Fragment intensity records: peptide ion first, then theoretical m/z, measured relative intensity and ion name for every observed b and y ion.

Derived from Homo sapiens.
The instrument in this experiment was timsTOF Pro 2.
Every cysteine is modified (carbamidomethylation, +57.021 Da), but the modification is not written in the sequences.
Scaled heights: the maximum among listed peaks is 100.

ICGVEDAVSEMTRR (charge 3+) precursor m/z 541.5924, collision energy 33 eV
475.25 95 y8++
597.28 43 y10++
646.82 100 y11++
675.33 85 y12++
755.34 95 y13++
779.38 53 y6
878.45 41 y7
949.49 57 y8
1064.52 58 y9
1193.56 42 y10

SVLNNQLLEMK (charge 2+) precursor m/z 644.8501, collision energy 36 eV
407.20 100 y3
520.28 85 y4
633.36 67 y5
761.42 75 y6
875.47 89 y7
989.51 56 y8

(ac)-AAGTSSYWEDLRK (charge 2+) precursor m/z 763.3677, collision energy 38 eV
242.11 100 b3
343.16 88 b4
416.30 100 y3
430.19 89 b5
531.32 82 y4
660.37 95 y5
846.45 82 y6
866.37 12 b8
1009.51 26 y7
1096.54 75 y8
1183.57 58 y9
1412.68 34 y12

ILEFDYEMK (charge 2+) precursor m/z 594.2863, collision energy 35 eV
278.15 60 y2
356.22 62 b3
407.20 61 y3
570.26 100 y4
685.29 43 y5
832.35 20 y6
961.40 55 y7
1074.48 38 y8

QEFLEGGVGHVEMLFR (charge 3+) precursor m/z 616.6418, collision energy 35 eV
405.18 55 b3
435.27 22 y3
466.24 65 y7++
494.76 100 y8++
566.31 47 y4
601.31 55 y11++
665.83 51 y12++
695.35 33 y5
794.42 40 y6
931.48 8 y7
988.50 73 y8
1087.57 27 y9

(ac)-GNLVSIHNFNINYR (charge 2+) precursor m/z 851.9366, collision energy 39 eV
513.27 81 b5
626.35 60 b6
763.41 83 b7
826.42 100 y6
940.46 57 y7
1190.61 75 y9